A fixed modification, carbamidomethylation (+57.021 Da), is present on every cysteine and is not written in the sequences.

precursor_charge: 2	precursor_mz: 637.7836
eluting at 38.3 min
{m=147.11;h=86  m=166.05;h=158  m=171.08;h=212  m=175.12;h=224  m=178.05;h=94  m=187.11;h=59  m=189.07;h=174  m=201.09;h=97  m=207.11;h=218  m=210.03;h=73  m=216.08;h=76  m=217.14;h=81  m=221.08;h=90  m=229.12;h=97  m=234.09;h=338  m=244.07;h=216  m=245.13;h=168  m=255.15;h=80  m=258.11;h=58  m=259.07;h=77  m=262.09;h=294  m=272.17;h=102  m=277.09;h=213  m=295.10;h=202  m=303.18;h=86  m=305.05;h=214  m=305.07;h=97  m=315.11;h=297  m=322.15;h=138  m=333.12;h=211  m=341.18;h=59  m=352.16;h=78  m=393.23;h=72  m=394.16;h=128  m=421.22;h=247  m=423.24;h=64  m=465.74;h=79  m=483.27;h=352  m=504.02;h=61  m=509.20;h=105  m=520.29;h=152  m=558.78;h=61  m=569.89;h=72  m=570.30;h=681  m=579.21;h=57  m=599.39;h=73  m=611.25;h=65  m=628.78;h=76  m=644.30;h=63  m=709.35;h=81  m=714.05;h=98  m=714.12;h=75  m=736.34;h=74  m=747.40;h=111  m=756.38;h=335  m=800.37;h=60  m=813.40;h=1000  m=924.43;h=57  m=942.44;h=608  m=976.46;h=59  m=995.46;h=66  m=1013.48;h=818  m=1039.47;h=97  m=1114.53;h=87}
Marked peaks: y1 at 175.12; int(AE) at 201.09; a2 at 234.09; b2-H2O at 244.07; y2-NH3 at 255.15; int(AEG) at 258.11; b2 at 262.09; y2 at 272.17; b3-H2O at 315.11; b3 at 333.12; y4 at 483.27; y5 at 570.30; parent-H2O++ at 628.78; y6 at 756.38; y7 at 813.40; y8-H2O at 924.43; y8 at 942.44; y9-H2O at 995.46; y9 at 1013.48; y10 at 1114.53
ID: CTAEGWSPNPR
Match confidence: 99%
PTMs: only the fixed ones; Calculated monoisotopic mass: 1273.5510 Da; Precursor error: +1.3 ppm; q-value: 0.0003; Protein: Coagulation factor XIII B chain (F13b, Q07968); Measured neutral mass: 1273.553 Da

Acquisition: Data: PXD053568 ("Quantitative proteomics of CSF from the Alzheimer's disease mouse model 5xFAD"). The sample derives from Mus musculus. Recorded for this sample: material: cerebrospinal fluid. Digestion: trypsin. Tandem mass spectra were obtained on Q Exactive HF by means of HCD fragmentation.